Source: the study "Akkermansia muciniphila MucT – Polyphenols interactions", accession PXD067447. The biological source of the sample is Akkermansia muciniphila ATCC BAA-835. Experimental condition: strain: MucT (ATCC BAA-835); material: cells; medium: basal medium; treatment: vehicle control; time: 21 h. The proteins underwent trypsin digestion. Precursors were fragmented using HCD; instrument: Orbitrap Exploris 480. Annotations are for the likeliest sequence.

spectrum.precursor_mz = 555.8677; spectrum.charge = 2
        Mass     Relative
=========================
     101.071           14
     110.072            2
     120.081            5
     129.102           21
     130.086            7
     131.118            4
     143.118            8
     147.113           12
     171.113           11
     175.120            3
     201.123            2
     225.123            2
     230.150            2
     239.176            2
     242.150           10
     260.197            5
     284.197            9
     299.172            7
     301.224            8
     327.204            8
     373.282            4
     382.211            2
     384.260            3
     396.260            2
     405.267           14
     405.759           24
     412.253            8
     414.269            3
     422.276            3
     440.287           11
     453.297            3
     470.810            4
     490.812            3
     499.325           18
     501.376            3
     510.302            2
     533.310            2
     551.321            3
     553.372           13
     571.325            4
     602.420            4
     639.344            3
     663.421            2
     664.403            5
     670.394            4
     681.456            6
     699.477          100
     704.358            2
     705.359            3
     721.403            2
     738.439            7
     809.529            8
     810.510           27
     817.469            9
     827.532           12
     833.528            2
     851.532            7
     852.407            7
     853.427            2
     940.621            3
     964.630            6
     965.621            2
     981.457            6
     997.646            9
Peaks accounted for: immonium Q (101.071); y(1)-18 (129.102); y(1)-17 (130.086); a(2) (143.118); y(1) (147.113); b(2) (171.113); int(TK) (230.150); int(IQ) (242.150); y(2) (260.197); b(3) (284.197); int(GIQ) (299.172); int(PTK) (327.204); y(3) (373.282); a(4) (384.260); y(7)-18^2+ (405.267); y(7)-17^2+ (405.759); b(4) (412.253); y(7)^2+ (414.269); int(PTKL) (440.287); y(8)^2+ (470.810); y(9)-17^2+ (490.812); y(9)^2+ (499.325); y(4) (501.376); int(PTKLL) (553.372); y(5) (602.420); y(6)-18 (681.456); y(6) (699.477); b(7) (738.439); y(7)-18 (809.529); y(7)-17 (810.510); y(7) (827.532); b(8)-18 (833.528); b(8) (851.532); y(8) (940.621); b(9) (964.630); y(9) (997.646)
Top candidate: LGIQPTKLLK
Conf.: secure, 99%
Close rivals: none
Mods: none; Calculated monoisotopic mass: 1109.7172 Da; Precursor mass error: +3.3 ppm; Backbone bonds with an ion: 9 of 9; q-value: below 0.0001; Species: Akkermansia muciniphila